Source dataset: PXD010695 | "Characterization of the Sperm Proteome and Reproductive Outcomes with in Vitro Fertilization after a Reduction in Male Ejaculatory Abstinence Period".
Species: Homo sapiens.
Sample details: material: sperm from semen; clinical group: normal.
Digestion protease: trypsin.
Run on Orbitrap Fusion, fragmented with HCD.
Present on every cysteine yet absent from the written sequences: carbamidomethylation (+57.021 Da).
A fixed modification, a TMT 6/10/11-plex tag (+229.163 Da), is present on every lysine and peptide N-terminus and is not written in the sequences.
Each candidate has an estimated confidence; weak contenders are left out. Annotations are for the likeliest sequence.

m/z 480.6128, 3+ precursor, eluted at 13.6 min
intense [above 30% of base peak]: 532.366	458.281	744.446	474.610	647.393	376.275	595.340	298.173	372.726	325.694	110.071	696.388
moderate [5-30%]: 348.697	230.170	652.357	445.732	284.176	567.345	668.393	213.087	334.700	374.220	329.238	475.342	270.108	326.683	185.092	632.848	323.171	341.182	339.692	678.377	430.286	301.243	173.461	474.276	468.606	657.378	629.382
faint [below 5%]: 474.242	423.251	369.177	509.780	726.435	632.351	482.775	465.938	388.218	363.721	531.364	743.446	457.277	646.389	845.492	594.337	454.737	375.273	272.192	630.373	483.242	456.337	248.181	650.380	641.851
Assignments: 110.07 is imm H; 185.09 is int. PD-CO; 213.09 is int. PD; 230.17 is cleaved tag; 270.11 is int. PDG; 298.17 is b3(2+); 301.24 is a1; 329.24 is b1; 339.69 is b4-H2O(2+); 348.70 is b4(2+); 363.72 is y5-H2O(2+); 369.18 is int. PDGV; 372.73 is y5(2+); 376.28 is y1; 388.22 is b5-H2O(2+); 423.25 is y6(2+); 430.29 is a2; 445.73 is b6-H2O(2+); 454.74 is b6(2+); 458.28 is b2; 474.24 is b7-H2O(2+); 474.61 is parent-H2O(3+); 475.34 is y2; 482.78 is y7-H2O(2+); 532.37 is y3; 567.35 is a3; 595.34 is b3; 629.38 is y4-H2O; 647.39 is y4; 668.39 is a4; 678.38 is b4-H2O; 696.39 is b4; 726.44 is y5-H2O; 744.45 is y5; 845.49 is y6
What it could be:
1. VEHTPDGVK (prob. 99%)
Theoretical neutral mass: 1438.8186 Da
Intensity explained: 82%
From protein: Glycogen phosphorylase, brain form (PYGB, P11216)
Precursor neutral mass: 1438.817 Da
Order taken from the database: none